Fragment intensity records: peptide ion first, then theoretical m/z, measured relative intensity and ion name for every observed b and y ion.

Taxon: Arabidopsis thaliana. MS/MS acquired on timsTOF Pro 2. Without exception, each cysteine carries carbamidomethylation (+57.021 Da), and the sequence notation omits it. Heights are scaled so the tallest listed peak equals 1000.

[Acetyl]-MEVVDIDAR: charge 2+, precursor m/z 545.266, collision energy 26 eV
246.156 [723] (y2)
303.101 [690] (b2)
361.183 [716] (y3)
474.267 [948] (y4)
501.238 [735] (b4)
589.294 [452] (y5)
688.362 [1000] (y6)
787.431 [432] (y7)
916.473 [432] (y8)

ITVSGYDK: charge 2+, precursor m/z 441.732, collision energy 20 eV
262.140 [525] (y2)
425.203 [299] (y3)
482.225 [525] (y4)
569.257 [1000] (y5)
668.325 [955] (y6)
769.373 [606] (y7)

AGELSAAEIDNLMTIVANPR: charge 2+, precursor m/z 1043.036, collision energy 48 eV
457.252 [339] (y4)
458.225 [357] (b5)
529.262 [766] (b6)
556.320 [485] (y5)
600.299 [1000] (b7)
669.404 [409] (y6)
729.341 [339] (b8)
770.452 [497] (y7)
901.492 [111] (y8)
1128.619 [64] (y10)
1243.646 [538] (y11)
1628.820 [140] (b16)

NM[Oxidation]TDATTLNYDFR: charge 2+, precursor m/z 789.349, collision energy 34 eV
262.086 [870] (b2)
600.278 [691] (y4)
650.245 [878] (b6)
714.321 [512] (y5)
827.405 [358] (y6)
864.377 [1000] (b8)
928.452 [569] (y7)
1029.500 [610] (y8)
1100.537 [659] (y9)